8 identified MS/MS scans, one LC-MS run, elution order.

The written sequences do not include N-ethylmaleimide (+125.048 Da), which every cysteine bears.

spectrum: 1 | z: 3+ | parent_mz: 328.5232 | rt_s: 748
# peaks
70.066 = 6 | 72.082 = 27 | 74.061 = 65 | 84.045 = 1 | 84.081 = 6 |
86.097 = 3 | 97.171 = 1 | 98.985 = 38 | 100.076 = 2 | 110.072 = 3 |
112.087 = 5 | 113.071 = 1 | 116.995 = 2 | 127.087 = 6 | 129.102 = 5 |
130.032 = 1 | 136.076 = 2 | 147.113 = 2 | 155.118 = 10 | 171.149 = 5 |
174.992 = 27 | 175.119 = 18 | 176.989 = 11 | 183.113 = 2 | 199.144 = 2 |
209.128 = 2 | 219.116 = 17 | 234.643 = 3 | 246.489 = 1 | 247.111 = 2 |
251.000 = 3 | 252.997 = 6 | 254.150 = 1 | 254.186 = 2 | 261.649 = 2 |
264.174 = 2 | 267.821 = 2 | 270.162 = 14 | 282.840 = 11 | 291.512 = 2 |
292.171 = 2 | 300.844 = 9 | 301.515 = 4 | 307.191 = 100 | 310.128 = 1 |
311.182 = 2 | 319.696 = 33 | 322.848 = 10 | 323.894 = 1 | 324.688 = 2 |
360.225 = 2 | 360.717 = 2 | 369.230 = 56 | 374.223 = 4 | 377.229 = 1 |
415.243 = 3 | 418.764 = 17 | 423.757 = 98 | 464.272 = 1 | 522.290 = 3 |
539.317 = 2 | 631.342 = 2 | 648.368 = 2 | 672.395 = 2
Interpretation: M[Oxidation]VVVAHRR
Confidence in the match: 99%
Fragment ions: y1 +R = 175.119, y3^2 +HR = 234.643, y4 +A = 539.317, y4^2 = 270.162, y5^2 +V = 319.696, y6^2 +V = 369.230, y6^3 = 246.489, y7^2 +V = 418.764, b2 +M[Oxidation]V = 247.111, y4-NH3 = 522.290, y4-NH3^2 = 261.649, y5-NH3^2 = 311.182, y6-NH3^2 = 360.717, b2-CH4SO = 183.113, a2 = 219.116, precursor-CH4SO^3 = 307.191, precursor-NH3^3 = 322.848, int VAHR = 464.272, immonium V = 72.082, immonium H = 110.072, immonium R-NH3 = 112.087

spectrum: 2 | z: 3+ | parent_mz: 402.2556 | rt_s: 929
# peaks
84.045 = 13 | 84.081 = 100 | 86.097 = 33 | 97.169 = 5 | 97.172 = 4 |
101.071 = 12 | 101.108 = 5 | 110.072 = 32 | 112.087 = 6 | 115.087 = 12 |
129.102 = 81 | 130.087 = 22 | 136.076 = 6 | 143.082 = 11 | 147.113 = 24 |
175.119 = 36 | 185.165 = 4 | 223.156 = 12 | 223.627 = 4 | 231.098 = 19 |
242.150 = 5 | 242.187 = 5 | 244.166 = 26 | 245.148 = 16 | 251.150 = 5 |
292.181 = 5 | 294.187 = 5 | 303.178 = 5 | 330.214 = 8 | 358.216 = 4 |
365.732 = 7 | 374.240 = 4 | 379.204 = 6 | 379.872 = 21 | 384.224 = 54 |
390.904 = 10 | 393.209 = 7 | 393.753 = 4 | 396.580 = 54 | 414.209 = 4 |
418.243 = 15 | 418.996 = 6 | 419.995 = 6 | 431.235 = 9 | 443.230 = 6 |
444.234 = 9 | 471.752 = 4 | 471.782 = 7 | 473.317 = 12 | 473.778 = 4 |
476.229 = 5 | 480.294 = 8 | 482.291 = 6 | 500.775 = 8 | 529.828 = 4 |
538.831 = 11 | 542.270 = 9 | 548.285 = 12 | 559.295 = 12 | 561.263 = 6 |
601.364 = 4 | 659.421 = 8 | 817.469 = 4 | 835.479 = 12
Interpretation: KLKPHQVAGVK
Confidence in the match: 99%
Fragment ions: y1 +K = 147.113, y4 +AGV = 374.240, y6 +QV = 601.364, y8 +PH = 835.479, y8^2 = 418.243, y9^2 +K = 482.291, y10^2 +L = 538.831, b2 +KL = 242.187, b9^2 = 480.294, b10^2 +V = 529.828, y1-H2O = 129.102, y1-NH3 = 130.087, y9-NH3^2 = 473.778, b5-NH3^2 = 294.187, b6-NH3^2 = 358.216, b9-NH3^2 = 471.782, a1 = 101.108, precursor-NH3^3 = 396.580, immonium Q-NH3 = 84.045, immonium K-NH3 = 84.081, immonium L/I = 86.097, immonium Q = 101.071, immonium H = 110.072

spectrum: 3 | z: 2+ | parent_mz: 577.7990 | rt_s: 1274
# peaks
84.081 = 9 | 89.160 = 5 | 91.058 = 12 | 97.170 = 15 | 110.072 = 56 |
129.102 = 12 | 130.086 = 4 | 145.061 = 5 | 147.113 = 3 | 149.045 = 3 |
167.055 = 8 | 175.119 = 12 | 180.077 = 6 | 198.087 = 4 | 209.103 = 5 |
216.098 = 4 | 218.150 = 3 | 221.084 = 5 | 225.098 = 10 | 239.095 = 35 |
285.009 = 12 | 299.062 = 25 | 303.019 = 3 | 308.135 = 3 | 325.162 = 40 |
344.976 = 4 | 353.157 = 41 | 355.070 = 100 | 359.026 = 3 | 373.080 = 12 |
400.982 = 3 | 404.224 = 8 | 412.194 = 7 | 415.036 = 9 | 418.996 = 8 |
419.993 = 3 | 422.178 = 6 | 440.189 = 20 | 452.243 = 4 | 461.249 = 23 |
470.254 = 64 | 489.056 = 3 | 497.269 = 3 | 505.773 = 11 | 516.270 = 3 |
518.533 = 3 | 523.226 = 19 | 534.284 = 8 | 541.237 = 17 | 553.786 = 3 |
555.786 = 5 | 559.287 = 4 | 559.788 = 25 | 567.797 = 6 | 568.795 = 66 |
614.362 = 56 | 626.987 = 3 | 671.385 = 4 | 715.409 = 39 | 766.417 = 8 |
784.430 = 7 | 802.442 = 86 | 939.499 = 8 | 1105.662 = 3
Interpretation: SGAHSTPITQR
Confidence in the match: 99%
Fragment ions: y1 +R = 175.119, y3 +TQ = 404.224, y5 +PI = 614.362, y6 +T = 715.409, y7 +S = 802.442, y8 +H = 939.499, y8^2 = 470.254, y9^2 +A = 505.773, y10^2 +G = 534.284, b2 +SG = 145.061, b3 +A = 216.098, b4 +H = 353.157, b5 +S = 440.189, b6 +T = 541.237, y7-H2O = 784.430, y8-H2O^2 = 461.249, b3-H2O = 198.087, b5-H2O = 422.178, b6-H2O = 523.226, a4 = 325.162, a5 = 412.194, precursor-H2O^2 = 568.795, int AH = 209.103, int HS = 225.098, immonium H = 110.072

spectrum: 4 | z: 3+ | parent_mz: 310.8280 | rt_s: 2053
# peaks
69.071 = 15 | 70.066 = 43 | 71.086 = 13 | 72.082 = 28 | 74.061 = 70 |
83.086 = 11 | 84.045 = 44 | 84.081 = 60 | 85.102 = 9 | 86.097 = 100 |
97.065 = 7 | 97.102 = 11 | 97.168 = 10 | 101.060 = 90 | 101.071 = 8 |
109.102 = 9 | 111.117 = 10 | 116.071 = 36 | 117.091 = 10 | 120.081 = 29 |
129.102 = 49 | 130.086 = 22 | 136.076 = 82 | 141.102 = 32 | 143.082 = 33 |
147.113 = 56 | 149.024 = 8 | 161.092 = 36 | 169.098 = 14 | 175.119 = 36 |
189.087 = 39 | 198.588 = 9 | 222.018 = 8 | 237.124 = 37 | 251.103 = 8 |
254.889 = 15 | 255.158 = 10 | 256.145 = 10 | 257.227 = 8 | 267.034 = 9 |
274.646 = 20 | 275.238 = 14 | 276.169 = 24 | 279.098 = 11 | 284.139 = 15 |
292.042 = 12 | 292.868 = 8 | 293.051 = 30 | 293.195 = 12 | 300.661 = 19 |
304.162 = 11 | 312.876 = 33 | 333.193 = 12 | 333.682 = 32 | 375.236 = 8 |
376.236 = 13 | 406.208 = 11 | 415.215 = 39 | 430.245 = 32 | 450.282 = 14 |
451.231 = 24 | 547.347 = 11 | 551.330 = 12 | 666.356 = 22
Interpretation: TYDTFRK
Confidence in the match: 99%
Fragment ions: y1 +K = 147.113, y1^2 = 74.061, y3 +FR = 450.282, y4 +T = 551.330, y4^2 = 276.169, y5 +D = 666.356, y5^2 = 333.682, y6^2 +Y = 415.215, y1-H2O = 129.102, y1-NH3 = 130.086, y6-H2O^2 = 406.208, a2 = 237.124, immonium K-NH3 = 84.081, immonium F = 120.081, immonium Y = 136.076

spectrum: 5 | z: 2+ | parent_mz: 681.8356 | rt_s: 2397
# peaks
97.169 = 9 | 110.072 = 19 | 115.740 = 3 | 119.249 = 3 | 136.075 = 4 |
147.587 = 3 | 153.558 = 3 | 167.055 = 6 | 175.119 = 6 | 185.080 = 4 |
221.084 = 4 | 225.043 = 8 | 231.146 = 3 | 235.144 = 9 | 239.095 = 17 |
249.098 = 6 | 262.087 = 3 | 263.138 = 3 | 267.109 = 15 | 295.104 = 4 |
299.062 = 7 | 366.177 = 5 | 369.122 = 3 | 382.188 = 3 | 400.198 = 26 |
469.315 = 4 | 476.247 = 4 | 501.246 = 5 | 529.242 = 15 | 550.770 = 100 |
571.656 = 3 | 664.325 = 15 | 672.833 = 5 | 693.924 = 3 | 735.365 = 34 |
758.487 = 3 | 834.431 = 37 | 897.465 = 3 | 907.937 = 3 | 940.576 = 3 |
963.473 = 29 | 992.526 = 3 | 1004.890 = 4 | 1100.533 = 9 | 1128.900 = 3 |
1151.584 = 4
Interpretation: YVHEVASTATER
Confidence in the match: 99%
Fragment ions: y1 +R = 175.119, y4 +ATE = 476.247, y6 +ST = 664.325, y7 +A = 735.365, y8 +V = 834.431, y9 +E = 963.473, y10 +H = 1100.533, y10^2 = 550.770, b2 +YV = 263.138, b3 +H = 400.198, b4 +E = 529.242, b3-H2O = 382.188, a2 = 235.144, a4 = 501.246, precursor-H2O^2 = 672.833, int HE-H2O = 249.098, int HE = 267.109, int VHE = 366.177, immonium H = 110.072, immonium Y = 136.075

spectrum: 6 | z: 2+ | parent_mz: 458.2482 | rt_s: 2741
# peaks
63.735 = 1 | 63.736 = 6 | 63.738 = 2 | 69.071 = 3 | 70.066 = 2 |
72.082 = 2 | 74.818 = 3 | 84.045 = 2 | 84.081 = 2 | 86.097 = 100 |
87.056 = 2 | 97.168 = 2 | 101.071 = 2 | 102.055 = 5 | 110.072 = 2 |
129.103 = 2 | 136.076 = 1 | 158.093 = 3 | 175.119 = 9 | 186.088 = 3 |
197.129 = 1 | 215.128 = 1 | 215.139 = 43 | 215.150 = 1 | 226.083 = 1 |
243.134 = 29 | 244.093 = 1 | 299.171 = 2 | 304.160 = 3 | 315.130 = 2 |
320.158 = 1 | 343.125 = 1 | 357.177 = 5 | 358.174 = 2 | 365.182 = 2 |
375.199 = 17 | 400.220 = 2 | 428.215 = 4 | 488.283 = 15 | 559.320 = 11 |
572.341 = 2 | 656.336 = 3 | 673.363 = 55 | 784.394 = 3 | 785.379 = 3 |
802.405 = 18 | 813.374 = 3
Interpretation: IENAIAER
Confidence in the match: 99%
Fragment ions: y1 +R = 175.119, y2 +E = 304.160, y3 +A = 375.199, y4 +I = 488.283, y5 +A = 559.320, y6 +N = 673.363, y7 +E = 802.405, b2 +IE = 243.134, b3 +N = 357.177, b4 +A = 428.215, y1-NH3 = 158.093, y3-NH3 = 358.174, y6-NH3 = 656.336, y7-H2O = 784.394, y7-NH3 = 785.379, a2 = 215.139, a4 = 400.220, int NA = 186.088, int EN-H2O = 226.083, int EN = 244.093, int NAI = 299.171, int ENA = 315.130, immonium E-H2O = 84.045, immonium L/I = 86.097, immonium N = 87.056, immonium E = 102.055

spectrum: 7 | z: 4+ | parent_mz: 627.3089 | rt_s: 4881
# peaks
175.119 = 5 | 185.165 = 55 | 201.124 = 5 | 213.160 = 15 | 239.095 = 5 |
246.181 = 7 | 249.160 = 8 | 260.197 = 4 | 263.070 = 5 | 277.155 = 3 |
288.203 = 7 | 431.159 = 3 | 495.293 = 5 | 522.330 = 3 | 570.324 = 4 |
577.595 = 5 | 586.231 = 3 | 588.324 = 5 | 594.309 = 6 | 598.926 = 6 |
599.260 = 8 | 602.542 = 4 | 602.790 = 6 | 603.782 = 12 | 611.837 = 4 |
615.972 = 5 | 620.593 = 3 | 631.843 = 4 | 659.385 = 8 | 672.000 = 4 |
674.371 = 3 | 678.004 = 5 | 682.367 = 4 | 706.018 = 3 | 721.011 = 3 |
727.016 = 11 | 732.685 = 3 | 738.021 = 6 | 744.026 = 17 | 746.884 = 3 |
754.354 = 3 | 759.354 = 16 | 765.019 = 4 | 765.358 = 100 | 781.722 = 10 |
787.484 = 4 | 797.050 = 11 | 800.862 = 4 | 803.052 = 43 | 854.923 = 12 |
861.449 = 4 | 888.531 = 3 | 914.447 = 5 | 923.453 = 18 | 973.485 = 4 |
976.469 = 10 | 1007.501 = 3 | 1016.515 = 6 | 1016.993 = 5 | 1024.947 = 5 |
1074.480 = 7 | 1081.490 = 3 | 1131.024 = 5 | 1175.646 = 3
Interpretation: VLDM[Oxidation]SVHTDETSGETTKHYLVK
Confidence in the match: 99%
Fragment ions: y2 +VK = 246.181, y4 +YL = 522.330, y5 +H = 659.385, y6 +K = 787.484, y7 +T = 888.531, y8^2 +T = 495.293, y10 +GE = 1175.646, y10^2 = 588.324, y11^2 +S = 631.843, y12^2 +T = 682.367, y13^2 +E = 746.884, y15^2 +TD = 854.923, y16^2 +H = 923.453, y16^3 = 615.972, y18^3 +SV = 678.004, y19^3 +M[Oxidation] = 727.016, y20^3 +D = 765.358, y21^3 +L = 803.052, y21^4 = 602.542, b2 +VL = 213.160, b19^2 = 1074.480, b20^2 +L = 1131.024, b20^3 = 754.354, y16-H2O^2 = 914.447, y18-H2O^2 = 1007.501, a2 = 185.165, int YL-CO = 249.160, int DM[Oxidation] = 263.070, int YL = 277.155, y21^4+i = 602.790

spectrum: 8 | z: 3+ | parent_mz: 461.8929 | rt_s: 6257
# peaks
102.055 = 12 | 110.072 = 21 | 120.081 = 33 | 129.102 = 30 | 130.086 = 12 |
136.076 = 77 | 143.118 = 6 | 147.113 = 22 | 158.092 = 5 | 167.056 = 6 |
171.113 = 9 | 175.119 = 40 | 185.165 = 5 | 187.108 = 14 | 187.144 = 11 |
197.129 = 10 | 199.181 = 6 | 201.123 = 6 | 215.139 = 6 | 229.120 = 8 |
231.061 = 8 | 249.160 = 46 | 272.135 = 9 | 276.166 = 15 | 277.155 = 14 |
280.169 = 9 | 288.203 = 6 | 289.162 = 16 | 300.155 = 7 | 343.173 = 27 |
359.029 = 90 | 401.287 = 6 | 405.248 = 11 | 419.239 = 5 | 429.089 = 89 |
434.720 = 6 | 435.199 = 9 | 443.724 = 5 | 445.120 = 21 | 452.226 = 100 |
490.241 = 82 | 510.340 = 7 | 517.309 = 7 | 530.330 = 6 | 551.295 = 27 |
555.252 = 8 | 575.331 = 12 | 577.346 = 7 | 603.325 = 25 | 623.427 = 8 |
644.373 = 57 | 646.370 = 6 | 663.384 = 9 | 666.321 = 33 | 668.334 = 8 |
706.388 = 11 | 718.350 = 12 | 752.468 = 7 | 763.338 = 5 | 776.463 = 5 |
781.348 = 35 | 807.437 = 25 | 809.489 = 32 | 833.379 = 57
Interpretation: RGEFLDDVYNR
Confidence in the match: 99%
Fragment ions: y1 +R = 175.119, y2 +N = 289.162, y3 +Y = 452.226, y4 +V = 551.295, y5 +D = 666.321, y6 +D = 781.348, b3 +RGE = 343.173, b4 +F = 490.241, b5 +L = 603.325, b6 +D = 718.350, b7 +D = 833.379, y1-NH3 = 158.092, y2-NH3 = 272.135, y3-NH3 = 435.199, y6-H2O = 763.338, a5 = 575.331, int LD-CO = 201.123, int LD = 229.120, int DD = 231.061, immonium E = 102.055, immonium F = 120.081, immonium Y = 136.076

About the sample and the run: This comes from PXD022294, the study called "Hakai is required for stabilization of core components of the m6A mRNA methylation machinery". The sample was sourced from Drosophila melanogaster. Experimental condition: strain: S2R+; material: cells; genotype: control knockdown (lacZ dsRNA). Proteins were digested with trypsin. Spectra were recorded on Q Exactive Plus using HCD fragmentation.